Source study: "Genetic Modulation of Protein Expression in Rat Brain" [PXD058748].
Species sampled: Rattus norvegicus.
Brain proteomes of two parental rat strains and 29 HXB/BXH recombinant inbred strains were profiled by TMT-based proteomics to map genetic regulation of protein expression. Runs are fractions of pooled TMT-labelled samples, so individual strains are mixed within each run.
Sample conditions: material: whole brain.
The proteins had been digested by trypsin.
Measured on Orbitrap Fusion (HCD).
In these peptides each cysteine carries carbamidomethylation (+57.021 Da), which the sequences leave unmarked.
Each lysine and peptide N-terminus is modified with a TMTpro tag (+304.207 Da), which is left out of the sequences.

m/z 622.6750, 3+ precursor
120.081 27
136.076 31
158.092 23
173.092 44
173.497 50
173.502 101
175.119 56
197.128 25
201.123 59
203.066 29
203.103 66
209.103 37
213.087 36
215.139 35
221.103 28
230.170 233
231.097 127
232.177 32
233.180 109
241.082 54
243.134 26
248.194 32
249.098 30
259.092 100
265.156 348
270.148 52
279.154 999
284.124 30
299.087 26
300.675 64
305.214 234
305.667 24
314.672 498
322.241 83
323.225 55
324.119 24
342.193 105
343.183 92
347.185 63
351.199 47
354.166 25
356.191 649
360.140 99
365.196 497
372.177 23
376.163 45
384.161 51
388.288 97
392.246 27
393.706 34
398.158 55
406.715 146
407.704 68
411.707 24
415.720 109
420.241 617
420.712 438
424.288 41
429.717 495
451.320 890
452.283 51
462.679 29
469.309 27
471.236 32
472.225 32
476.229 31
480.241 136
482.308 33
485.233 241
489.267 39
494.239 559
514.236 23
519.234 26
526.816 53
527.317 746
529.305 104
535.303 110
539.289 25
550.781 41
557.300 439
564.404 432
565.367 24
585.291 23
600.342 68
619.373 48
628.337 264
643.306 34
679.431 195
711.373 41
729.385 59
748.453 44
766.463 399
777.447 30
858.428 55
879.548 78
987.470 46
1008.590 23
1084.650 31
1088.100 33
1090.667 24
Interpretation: DHATEELSDLK
Reliability: near certain
Modified residues: only the fixed ones | Backbone bonds with an ion: 10 of 10 | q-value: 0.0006 | Source protein: Golgin B1 (Golgb1, G3V6A8) | Precursor neutral mass: 1865.003 Da | Order not fixed by the main ion series: none
Assignments:
279.154 → b(2)^2
451.320 → y(1)
356.191 → b(4)-18^2
420.241 → b(1)
494.239 → b(6)^2
314.672 → b(3)^2
365.196 → b(4)^2
429.717 → b(5)^2
557.300 → b(2)
420.712 → b(5)-18^2
564.404 → y(2)
766.463 → y(4)
628.337 → b(3)
485.233 → b(6)-18^2
305.214 → tag ion
679.431 → y(3)
231.097 → internal-TE
529.305 → a(2)
259.092 → internal-EE
360.140 → internal-TEE
879.548 → y(5)
600.342 → a(3)
203.103 → internal-TE-28
201.123 → internal-LS
729.385 → b(4)
858.428 → b(5)
241.082 → internal-EE-18
270.148 → b(2)-18^2
987.470 → b(6)
173.092 → internal-AT
748.453 → y(4)-18
711.373 → b(4)-18
550.781 → b(7)^2
209.103 → internal-HA
213.087 → internal-TE-18
215.139 → internal-EL-28
203.066 → internal-SD
392.246 → a(1)
243.134 → internal-EL
354.166 → internal-EEL-18
539.289 → b(2)-18
305.667 → b(3)-18^2
585.291 → b(8)-18^2
372.177 → internal-EEL
1008.590 → y(6)